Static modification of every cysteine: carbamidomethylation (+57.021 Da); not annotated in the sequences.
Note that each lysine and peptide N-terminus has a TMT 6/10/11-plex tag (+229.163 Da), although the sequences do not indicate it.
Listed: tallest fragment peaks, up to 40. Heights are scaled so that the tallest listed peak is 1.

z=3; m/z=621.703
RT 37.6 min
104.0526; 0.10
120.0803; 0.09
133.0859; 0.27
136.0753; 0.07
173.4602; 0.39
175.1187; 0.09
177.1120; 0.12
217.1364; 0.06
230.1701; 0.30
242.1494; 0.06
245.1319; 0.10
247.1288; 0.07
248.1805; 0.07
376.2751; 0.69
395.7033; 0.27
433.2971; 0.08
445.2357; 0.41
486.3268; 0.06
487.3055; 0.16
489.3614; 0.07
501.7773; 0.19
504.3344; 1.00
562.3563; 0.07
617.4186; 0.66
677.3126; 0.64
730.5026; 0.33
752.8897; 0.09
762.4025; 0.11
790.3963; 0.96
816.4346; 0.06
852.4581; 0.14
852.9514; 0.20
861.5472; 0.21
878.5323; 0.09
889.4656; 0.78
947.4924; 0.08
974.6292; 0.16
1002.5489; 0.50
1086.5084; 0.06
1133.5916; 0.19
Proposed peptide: DMSNIVLMLIQK
Probability correct: 0.99
Modified residues: only the fixed ones
Monoisotopic mass: 1862.0775 Da
Intensity explained: 70%
Cleavages seen: 8 of 11
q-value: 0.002
From protein: A-kinase anchor protein 4 (AKAP4, Q5JQC9)
Species: Homo sapiens
Observed mass: 1862.087 Da
Order not shown by the fragments: D1-N4
Peak labels:
104.0526	imm M
217.1364	internal-LM-CO
230.1701	tag ion
242.1494	internal-IQ
245.1319	internal-LM
376.2751	y1
486.3268	y2-H2O
487.3055	y2-NH3
504.3344	y2
617.4186	y3
677.3126	b4
730.5026	y4
762.4025	a5
790.3963	b5
861.5472	y5
889.4656	b6
974.6292	y6
1002.5489	b7
1133.5916	b8

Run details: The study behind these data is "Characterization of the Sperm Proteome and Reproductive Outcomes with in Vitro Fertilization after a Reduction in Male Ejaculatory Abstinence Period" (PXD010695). Taxonomy: Homo sapiens. Recorded for this sample: material: sperm from semen; clinical group: normal. Proteolysis: trypsin. Recorded with HCD fragmentation (instrument: Orbitrap Fusion).